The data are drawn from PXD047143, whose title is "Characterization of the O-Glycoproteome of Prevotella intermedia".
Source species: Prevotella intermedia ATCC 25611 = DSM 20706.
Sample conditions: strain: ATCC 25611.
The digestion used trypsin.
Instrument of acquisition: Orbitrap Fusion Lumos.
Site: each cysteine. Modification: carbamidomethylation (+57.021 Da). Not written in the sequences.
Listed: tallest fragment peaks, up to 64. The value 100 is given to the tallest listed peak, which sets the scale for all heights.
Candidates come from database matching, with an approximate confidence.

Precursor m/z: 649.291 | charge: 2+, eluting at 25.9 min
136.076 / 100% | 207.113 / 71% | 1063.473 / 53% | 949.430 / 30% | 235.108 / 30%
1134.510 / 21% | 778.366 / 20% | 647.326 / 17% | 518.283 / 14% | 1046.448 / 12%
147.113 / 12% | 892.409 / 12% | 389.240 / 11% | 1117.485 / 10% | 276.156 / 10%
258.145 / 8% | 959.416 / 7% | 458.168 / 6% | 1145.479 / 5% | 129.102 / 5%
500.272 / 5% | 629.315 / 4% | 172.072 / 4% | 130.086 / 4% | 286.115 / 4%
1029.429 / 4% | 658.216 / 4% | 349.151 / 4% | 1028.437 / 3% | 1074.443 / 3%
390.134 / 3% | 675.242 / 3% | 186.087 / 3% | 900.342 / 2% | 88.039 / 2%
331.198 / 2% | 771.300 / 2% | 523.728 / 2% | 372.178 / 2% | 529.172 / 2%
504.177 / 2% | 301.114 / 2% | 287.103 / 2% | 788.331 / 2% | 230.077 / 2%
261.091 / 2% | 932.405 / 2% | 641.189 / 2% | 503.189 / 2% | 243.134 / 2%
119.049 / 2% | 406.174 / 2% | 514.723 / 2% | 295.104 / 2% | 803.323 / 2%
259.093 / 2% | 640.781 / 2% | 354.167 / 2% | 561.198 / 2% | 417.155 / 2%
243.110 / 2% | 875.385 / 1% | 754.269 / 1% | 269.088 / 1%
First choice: YANGNMEELEK (prob. 99%)
Formula: C54H84N14O21S
Explained intensity: 88%
Backbone bonds with an ion: 10 of 10
Measured neutral mass: 1296.567 Da
Assigned peaks:
129.10 y1-H2O
130.09 y1-NH3
136.08 imm Y
147.11 y1
172.07 internal NG
186.09 internal AN
207.11 a2
235.11 b2
243.11 internal ANG
243.13 internal EL
258.15 y2-H2O
259.09 internal EE
261.09 internal ME
276.16 y2
286.12 internal NGN
349.15 b3
354.17 internal EEL-H2O
372.18 internal EEL
389.24 y3
390.13 internal MEE
406.17 b4
417.16 internal NGNM
500.27 y4-H2O
503.19 b5-NH3
504.18 internal NMEE
518.28 y4
523.73 y9-NH3^2
629.32 y5-H2O
640.78 precursor-NH3^2
647.33 y5
778.37 y6
875.39 y7-NH3
892.41 y7
932.41 y8-NH3
949.43 y8
1046.45 y9-NH3
1063.47 y9
1117.49 y10-NH3
1134.51 y10